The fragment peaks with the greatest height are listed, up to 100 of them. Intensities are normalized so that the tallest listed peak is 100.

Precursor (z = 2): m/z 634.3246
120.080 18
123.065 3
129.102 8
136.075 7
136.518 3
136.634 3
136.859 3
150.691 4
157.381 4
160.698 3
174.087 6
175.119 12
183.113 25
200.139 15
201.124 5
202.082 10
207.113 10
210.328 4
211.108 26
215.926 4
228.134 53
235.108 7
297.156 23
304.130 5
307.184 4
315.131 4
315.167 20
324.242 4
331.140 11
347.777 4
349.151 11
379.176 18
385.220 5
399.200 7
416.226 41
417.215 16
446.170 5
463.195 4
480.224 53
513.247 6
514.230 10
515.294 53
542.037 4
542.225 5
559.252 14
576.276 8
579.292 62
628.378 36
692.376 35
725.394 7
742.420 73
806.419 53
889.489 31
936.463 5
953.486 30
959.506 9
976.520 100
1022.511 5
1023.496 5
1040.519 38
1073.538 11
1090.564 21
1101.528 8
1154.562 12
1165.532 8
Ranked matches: {"INSFNLVTGM[Oxidation]R": "almost certain"}
PTMs: oxidation on M10; From protein: Outer membrane transport energization protein ExbD (Fjoh_0492, A5FMP3); Residues: 194-204; Protein's organism: Flavobacterium johnsoniae; Neutral mass: 1266.635 Da
Fragment annotation: 120.080 imm(F) | 174.087 internal NS-CO | 175.119 y1 | 183.113 internal VT-H2O | 200.139 a2 | 201.124 internal VT | 202.082 internal NS | 207.113 internal SF-CO | 211.108 b2-NH3 | 228.134 b2 | 235.108 internal SF | 297.156 b3-H2O | 315.167 b3 | 331.140 internal NSF-H2O | 349.151 internal NSF | 379.176 y3 | 416.226 y4-CH4SO | 463.195 y4-NH3 | 480.224 y4 | 515.294 y5-CH4SO | 559.252 b5-NH3 | 576.276 b5 | 579.292 y5 | 628.378 y6-CH4SO | 692.376 y6 | 742.420 y7-CH4SO | 806.419 y7 | 889.489 y8-CH4SO | 936.463 y8-NH3 | 953.486 y8 | 976.520 y9-CH4SO | 1022.511 y9-H2O | 1023.496 y9-NH3 | 1040.519 y9 | 1090.564 y10-CH4SO | 1154.562 y10

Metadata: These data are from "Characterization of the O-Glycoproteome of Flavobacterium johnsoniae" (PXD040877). The specimen is from Flavobacterium johnsoniae UW101. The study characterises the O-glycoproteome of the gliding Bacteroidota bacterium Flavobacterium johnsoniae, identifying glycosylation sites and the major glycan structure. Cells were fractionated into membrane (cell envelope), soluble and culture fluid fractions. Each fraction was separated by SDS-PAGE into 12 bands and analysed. Sample details: strain: UW101; extract: SDS-PAGE gel bands, trypsin digest. Digestion: trypsin. Acquisition was done on Orbitrap Fusion Lumos.